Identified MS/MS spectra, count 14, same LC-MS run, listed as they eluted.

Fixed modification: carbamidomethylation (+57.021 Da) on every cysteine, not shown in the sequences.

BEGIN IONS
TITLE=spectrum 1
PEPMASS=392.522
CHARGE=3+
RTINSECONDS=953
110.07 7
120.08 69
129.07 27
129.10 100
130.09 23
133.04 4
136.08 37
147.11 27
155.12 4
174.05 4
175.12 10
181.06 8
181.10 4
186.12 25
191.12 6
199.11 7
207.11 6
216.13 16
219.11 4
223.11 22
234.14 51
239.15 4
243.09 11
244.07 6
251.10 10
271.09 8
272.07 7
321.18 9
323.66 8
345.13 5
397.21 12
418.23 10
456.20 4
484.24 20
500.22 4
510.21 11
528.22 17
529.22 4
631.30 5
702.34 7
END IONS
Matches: {"QCGKAFSYSK": "99%"}
Formula: C51H78N14O16S; Explained intensity: 77%
Explained peaks:
immonium F 120.08
y1-H2O 129.10
y1-NH3 130.09
immonium C(cam) 133.04
immonium Y 136.08
y1 147.11
int GK 186.12
int AF-CO 191.12
y3²⁺ 199.11
y2-H2O 216.13
int AF 219.11
int SY-CO 223.11
y2 234.14
int SY 251.10
b2-H2O 271.09
b2-NH3 272.07
y3 397.21
b4-H2O 456.20
y4 484.24
b5-NH3 528.22
y5 631.30
y6 702.34

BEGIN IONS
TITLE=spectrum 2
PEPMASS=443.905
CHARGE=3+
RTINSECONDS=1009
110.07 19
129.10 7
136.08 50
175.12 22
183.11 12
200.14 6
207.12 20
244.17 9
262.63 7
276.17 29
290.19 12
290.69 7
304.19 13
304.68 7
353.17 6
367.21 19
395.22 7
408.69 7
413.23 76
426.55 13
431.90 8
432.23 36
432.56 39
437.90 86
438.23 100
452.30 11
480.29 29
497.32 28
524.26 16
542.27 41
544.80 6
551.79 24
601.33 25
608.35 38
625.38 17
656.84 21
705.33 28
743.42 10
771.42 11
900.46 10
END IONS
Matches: {"QVRLQYEHTR": "99%"}
Formula: C57H92N20O17; Explained intensity: 79%
Explained peaks:
immonium H 110.07
immonium Y 136.08
y1 175.12
a2 200.14
y3²⁺ 207.12
y4-H2O²⁺ 262.63
y2 276.17
b5-H2O²⁺ 304.19
b5-NH3²⁺ 304.68
y5²⁺ 353.17
b3-NH3 367.21
y3-H2O 395.22
y6-NH3²⁺ 408.69
y3 413.23
precursor-H2O³⁺ 437.90
precursor-NH3³⁺ 438.23
b4-NH3 480.29
b4 497.32
y4-H2O 524.26
y4 542.27
y8²⁺ 551.79
y9²⁺ 601.33
b5-NH3 608.35
b5 625.38
y5 705.33
b6-NH3 771.42
b7-NH3 900.46

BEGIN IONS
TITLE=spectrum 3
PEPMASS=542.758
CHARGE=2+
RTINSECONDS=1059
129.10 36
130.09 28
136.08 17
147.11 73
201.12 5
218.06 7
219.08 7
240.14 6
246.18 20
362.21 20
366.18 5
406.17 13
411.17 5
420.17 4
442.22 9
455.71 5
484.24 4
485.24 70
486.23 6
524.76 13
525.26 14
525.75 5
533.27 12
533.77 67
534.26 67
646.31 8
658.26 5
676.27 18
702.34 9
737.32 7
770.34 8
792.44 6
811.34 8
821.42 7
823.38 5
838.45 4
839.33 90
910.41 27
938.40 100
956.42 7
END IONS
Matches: {"DMDRASYVK": "99%"}
Formula: C45H73N13O16S; Explained intensity: 65%
Explained peaks:
y1-H2O 129.10
y1-NH3 130.09
immonium Y 136.08
y1 147.11
a2 219.08
y2 246.18
y6²⁺ 362.21
b7-H2O²⁺ 411.17
b7²⁺ 420.17
y8²⁺ 485.24
b6-H2O 658.26
b6 676.27
a7 811.34
y7-NH3 821.42
b7 839.33
a8 910.41
b8 938.40

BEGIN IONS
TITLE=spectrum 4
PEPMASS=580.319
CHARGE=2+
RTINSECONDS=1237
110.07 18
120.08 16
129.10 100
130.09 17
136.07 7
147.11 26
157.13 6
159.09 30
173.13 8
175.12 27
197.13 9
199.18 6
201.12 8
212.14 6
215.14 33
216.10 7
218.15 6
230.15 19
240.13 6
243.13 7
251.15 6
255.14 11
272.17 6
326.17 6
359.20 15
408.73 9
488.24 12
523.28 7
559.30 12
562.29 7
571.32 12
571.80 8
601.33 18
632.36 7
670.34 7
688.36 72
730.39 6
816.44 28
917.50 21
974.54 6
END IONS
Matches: {"ELTKSLESPR": "99%"}
Formula: C49H86N14O18; Explained intensity: 54%
Explained peaks:
int SL-CO 173.13
y1 175.12
int SL 201.12
int TK-H2O 212.14
a2 215.14
int TK 230.15
b2 243.13
y2-NH3 255.14
y2 272.17
b3-H2O 326.17
y3 359.20
y7²⁺ 408.73
y4 488.24
b5 559.30
precursor-H2O²⁺ 571.32
precursor-NH3²⁺ 571.80
y5 601.33
y6-H2O 670.34
y6 688.36
y7 816.44
y8 917.50

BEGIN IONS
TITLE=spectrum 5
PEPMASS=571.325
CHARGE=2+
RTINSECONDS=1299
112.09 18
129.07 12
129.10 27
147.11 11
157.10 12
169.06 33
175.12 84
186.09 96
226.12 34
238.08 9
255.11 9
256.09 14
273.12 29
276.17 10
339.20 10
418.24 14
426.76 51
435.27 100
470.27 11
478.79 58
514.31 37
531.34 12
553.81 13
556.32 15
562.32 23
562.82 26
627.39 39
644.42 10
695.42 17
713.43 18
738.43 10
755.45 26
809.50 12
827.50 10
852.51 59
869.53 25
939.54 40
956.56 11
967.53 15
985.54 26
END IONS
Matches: {"GQSPQLSLRR": "99%"}
Formula: C47H84N18O15; Explained intensity: 82%
Explained peaks:
immonium R-NH3 112.09
b2-NH3 169.06
y1 175.12
b2 186.09
int PQ 226.12
b3-H2O 255.11
b3-NH3 256.09
b3 273.12
int PQL 339.20
y7-NH3²⁺ 426.76
y7²⁺ 435.27
y8-NH3²⁺ 470.27
y8²⁺ 478.79
y4-NH3 514.31
y4 531.34
precursor-H2O²⁺ 562.32
precursor-NH3²⁺ 562.82
y5-NH3 627.39
y5 644.42
int PQLSLR 695.42
y6-NH3 755.45
y7-NH3 852.51
y7 869.53
y8-NH3 939.54
y8 956.56
b9 967.53

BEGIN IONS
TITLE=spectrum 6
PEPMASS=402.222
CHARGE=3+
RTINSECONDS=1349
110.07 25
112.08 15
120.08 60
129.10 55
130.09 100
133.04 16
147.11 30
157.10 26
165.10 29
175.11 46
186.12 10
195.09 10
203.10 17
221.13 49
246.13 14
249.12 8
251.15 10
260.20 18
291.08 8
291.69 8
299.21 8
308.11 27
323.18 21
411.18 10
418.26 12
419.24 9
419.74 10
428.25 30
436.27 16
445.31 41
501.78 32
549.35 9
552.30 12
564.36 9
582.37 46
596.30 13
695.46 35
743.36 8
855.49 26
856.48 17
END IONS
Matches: {"TTFCLHGKLK": "99%"}
Formula: C54H89N15O14S; Explained intensity: 82%
Explained peaks:
immonium H 110.07
immonium F 120.08
y1-H2O 129.10
y1-NH3 130.09
immonium C(cam) 133.04
y1 147.11
a2 175.11
int GK 186.12
int HG 195.09
b2 203.10
int TF-CO 221.13
int TF 249.12
int LH 251.15
y2 260.20
y5²⁺ 291.69
int GKL 299.21
int FC 308.11
int HGK 323.18
int CLH 411.18
y7-NH3²⁺ 419.74
y7²⁺ 428.25
int LHGK 436.27
y4 445.31
y8²⁺ 501.78
y9²⁺ 552.30
y5 582.37
y6 695.46
y7 855.49

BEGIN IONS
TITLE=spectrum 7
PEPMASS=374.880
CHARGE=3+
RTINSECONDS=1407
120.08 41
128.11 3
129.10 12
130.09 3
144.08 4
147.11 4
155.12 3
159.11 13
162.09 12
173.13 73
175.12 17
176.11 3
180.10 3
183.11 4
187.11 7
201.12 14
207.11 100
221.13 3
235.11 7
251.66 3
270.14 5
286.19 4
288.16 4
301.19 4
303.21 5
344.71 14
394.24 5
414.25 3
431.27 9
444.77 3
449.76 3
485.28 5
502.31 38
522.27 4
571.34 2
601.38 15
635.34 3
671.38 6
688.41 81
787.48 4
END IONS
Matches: {"SFTVSVAQKR": "99%"}
Formula: C49H83N15O15; Explained intensity: 89%
Explained peaks:
immonium F 120.08
int VS-CO 159.11
int TV-CO 173.13
y1 175.12
int TV-H2O 183.11
int VS 187.11
int TV 201.12
a2 207.11
b2 235.11
y4²⁺ 251.66
int TVS-H2O 270.14
y2-NH3 286.19
int TVS 288.16
y5²⁺ 301.19
y2 303.21
y6²⁺ 344.71
y7²⁺ 394.24
y3-NH3 414.25
y3 431.27
y8²⁺ 444.77
y4-NH3 485.28
y4 502.31
y5 601.38
y6-NH3 671.38
y6 688.41
y7 787.48

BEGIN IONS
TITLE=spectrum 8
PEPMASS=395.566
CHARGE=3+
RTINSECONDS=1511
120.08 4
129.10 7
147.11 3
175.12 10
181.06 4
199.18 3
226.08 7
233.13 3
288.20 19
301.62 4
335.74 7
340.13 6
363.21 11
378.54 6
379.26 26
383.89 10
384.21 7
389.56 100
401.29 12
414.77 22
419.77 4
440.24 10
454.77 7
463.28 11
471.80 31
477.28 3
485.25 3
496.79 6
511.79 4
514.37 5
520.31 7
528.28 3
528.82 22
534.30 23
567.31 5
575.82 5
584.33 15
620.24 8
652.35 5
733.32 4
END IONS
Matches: {"QNNASRLILR": "99%"}
Formula: C49H89N19O15; Explained intensity: 67%
Explained peaks:
y1 175.12
b2-NH3 226.08
y2 288.20
y5²⁺ 335.74
b3-NH3 340.13
y6²⁺ 379.26
precursor-H2O³⁺ 389.56
y3 401.29
y7²⁺ 414.77
b8-H2O²⁺ 440.24
y8-NH3²⁺ 463.28
y8²⁺ 471.80
b9-H2O²⁺ 496.79
y4 514.37
y9-NH3²⁺ 520.31
y9²⁺ 528.82

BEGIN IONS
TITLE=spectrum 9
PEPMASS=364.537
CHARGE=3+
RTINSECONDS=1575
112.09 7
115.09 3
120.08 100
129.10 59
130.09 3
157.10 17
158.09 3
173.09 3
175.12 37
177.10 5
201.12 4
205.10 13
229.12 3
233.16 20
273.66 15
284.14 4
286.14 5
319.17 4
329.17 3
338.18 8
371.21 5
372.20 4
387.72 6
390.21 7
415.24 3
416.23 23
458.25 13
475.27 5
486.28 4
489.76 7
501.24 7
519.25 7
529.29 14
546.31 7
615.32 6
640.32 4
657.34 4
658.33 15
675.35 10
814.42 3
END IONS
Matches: {"LFGVEASGRR": "99%"}
Formula: C47H78N16O14; Explained intensity: 88%
Explained peaks:
immonium R-NH3 112.09
immonium F 120.08
int GV-CO 129.10
int GV 157.10
y1-NH3 158.09
y1 175.12
int FG-CO 177.10
int VE-CO 201.12
int FG 205.10
int VE 229.12
a2 233.16
y5²⁺ 273.66
int GVE 286.14
y6-H2O²⁺ 329.17
y6²⁺ 338.18
y3-NH3 371.21
int ASGR 372.20
y7²⁺ 387.72
y8²⁺ 416.23
y4-NH3 458.25
y4 475.27
y9²⁺ 489.76
y5-NH3 529.29
y5 546.31
y6-H2O 657.34
y6-NH3 658.33
y6 675.35
y8-NH3 814.42

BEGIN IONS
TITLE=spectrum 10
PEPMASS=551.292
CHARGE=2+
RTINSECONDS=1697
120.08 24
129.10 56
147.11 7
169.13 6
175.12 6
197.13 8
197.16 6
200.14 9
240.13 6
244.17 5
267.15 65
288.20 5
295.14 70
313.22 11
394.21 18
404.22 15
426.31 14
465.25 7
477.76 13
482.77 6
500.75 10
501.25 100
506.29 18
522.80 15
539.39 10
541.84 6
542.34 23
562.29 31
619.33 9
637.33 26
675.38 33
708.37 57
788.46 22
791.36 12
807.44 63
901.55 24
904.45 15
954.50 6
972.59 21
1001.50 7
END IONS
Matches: {"FFVAMSSKGK": "99%"}
Formula: C51H80N12O13S; Explained intensity: 51%
Explained peaks:
immonium F 120.08
y1-H2O 129.10
y1 147.11
a2 267.15
b2 295.14
b3 394.21
y8²⁺ 404.22
b4 465.25
y9²⁺ 477.76
y5 506.29
y6 637.33
y7 708.37
y8 807.44
y9 954.50
Apparently also in the isolation window: KALLLSNVSR [z=2] - y1 175.12, b2 200.14, b3 313.22, b4 426.31, b5 539.39, y5 562.29, y6 675.38, y7 788.46, y8 901.55, y9 972.59

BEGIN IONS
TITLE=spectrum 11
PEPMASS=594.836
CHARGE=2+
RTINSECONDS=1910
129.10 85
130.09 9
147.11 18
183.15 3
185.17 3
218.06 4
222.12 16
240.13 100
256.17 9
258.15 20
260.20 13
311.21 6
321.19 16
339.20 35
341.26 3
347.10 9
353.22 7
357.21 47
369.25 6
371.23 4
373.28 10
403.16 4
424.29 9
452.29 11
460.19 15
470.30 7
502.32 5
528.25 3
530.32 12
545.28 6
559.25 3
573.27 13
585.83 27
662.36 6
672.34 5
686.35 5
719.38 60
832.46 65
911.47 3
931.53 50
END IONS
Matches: {"EKVLGCELLK": "99%"}
Formula: C52H93N13O16S; Explained intensity: 84%
Explained peaks:
y1-H2O 129.10
y1-NH3 130.09
y1 147.11
int GC 218.06
b2-H2O 240.13
b2 258.15
y2 260.20
b3-H2O 339.20
int KVL 341.26
int GCE 347.10
b3 357.21
y3 373.28
int CEL 403.16
b4-H2O 452.29
int LGCE 460.19
b4 470.30
y4 502.32
y9²⁺ 530.32
precursor-H2O²⁺ 585.83
y5 662.36
y6 719.38
y7 832.46
b8-H2O 911.47
y8 931.53

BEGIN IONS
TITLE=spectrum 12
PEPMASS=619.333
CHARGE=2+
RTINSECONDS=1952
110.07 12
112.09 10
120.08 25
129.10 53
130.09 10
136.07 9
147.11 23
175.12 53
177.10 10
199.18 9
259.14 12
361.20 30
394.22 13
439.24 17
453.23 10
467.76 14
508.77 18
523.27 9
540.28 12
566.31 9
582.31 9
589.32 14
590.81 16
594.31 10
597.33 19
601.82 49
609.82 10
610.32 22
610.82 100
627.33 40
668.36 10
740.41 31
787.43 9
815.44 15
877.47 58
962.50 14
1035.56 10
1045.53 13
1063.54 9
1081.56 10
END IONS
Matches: {"GFRHLGFFTR": "99%"}
Formula: C59H84N18O12; Explained intensity: 66%
Explained peaks:
immonium H 110.07
immonium R-NH3 112.09
immonium F 120.08
y1 175.12
a2 177.10
y2-NH3 259.14
b3 361.20
y7²⁺ 439.24
y8-NH3²⁺ 508.77
b9-H2O²⁺ 523.27
y9-NH3²⁺ 582.31
b5-NH3 594.31
precursor-H2O²⁺ 610.32
precursor-NH3²⁺ 610.82
y5 627.33
b6 668.36
y6 740.41
a7 787.43
b7 815.44
y7 877.47
b8 962.50
a9 1035.56
b9-H2O 1045.53
b9 1063.54

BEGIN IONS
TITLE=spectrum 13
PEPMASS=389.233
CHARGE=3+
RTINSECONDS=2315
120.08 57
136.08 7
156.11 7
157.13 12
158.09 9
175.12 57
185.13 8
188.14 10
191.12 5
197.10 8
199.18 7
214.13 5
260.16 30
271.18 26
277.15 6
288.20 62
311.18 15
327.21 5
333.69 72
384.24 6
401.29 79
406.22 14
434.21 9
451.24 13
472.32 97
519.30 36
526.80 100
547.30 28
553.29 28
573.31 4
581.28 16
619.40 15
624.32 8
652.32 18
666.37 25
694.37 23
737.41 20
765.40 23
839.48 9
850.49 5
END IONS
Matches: {"IGRGYFAILR": "99%"}
Formula: C55H88N16O12; Explained intensity: 73%
Explained peaks:
immonium F 120.08
immonium Y 136.08
int AI-CO 157.13
y1-NH3 158.09
y1 175.12
int AI 185.13
int GR 214.13
y2-NH3 271.18
y2 288.20
b3 327.21
b4 384.24
y3 401.29
int GRGY 434.21
y4 472.32
a5 519.30
y9²⁺ 526.80
b5 547.30
y5 619.40
a6 666.37
b6 694.37
a7 737.41
b7 765.40
y7 839.48

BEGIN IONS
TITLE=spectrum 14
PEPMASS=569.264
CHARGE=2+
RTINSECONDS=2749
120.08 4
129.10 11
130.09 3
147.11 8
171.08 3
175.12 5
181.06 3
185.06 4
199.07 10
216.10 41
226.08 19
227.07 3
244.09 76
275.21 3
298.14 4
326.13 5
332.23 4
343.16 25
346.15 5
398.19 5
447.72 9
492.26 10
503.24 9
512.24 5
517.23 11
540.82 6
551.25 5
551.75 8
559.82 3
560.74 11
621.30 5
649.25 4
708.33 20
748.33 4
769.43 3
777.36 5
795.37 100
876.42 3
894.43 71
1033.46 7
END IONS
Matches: {"NEVSSECGKK": "99%"}
Formula: C44H76N14O19S; Explained intensity: 82%
Explained peaks:
y1-H2O 129.10
y1-NH3 130.09
y1 147.11
a2 216.10
b2-H2O 226.08
b2-NH3 227.07
b2 244.09
y2 275.21
b3-NH3 326.13
y3 332.23
b3 343.16
y6-NH3²⁺ 346.15
y7²⁺ 398.19
y8²⁺ 447.72
y4 492.26
y9-H2O²⁺ 503.24
y9²⁺ 512.24
y5 621.30
y6 708.33
y7-H2O 777.36
y7 795.37
y8-H2O 876.42
y8 894.43

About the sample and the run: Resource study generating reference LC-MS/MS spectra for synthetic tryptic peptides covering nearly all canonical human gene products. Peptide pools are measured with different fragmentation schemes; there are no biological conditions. Conditions of this sample: run type: standard. The experiment used HCD for fragmentation. Sample: chemically synthesised peptides.